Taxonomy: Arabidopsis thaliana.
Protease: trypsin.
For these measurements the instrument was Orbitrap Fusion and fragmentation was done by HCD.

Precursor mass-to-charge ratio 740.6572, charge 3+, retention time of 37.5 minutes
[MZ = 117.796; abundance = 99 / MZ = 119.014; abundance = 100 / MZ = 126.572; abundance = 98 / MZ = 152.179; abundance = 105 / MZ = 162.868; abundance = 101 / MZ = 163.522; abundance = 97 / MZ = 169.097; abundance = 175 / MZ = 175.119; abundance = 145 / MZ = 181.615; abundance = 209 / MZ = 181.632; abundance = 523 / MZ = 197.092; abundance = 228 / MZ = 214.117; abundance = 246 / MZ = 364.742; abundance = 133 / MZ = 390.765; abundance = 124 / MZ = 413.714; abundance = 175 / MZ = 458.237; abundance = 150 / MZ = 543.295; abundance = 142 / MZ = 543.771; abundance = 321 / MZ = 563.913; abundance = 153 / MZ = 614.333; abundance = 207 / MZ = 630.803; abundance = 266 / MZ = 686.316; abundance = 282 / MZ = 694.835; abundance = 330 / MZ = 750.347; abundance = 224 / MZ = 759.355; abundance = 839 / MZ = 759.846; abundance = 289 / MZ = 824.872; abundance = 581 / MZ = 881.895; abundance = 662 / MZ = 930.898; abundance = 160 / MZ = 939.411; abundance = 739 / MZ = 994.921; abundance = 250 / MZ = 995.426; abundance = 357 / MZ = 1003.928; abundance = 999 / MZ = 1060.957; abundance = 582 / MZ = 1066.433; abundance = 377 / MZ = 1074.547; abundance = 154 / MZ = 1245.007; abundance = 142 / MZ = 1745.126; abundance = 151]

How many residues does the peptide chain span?
19 residues.

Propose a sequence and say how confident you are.
#1 VNEDNMEQSSPYPDRPGER (confident)

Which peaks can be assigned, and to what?
1003.928 is y17²⁺, 759.355 is y13²⁺, 939.411 is y16²⁺, 881.895 is y15²⁺, 1060.957 is y18²⁺, 824.872 is y14²⁺, 995.426 is y17-NH3²⁺, 694.835 is y12²⁺, 543.771 is y9²⁺, 686.316 is y12-NH3²⁺, 630.803 is y11²⁺, 994.921 is y17-H2O²⁺, 214.117 is b2, 197.092 is b2-NH3, 750.347 is y13-H2O²⁺, 614.333 is y5, 413.714 is y7²⁺, 930.898 is y16-NH3²⁺, 458.237 is y4, 175.119 is y1

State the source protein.
Zinc finger CCCH domain-containing protein 26 (ZFN2, O48772), residues 30 to 48 (shared; other genes: 2).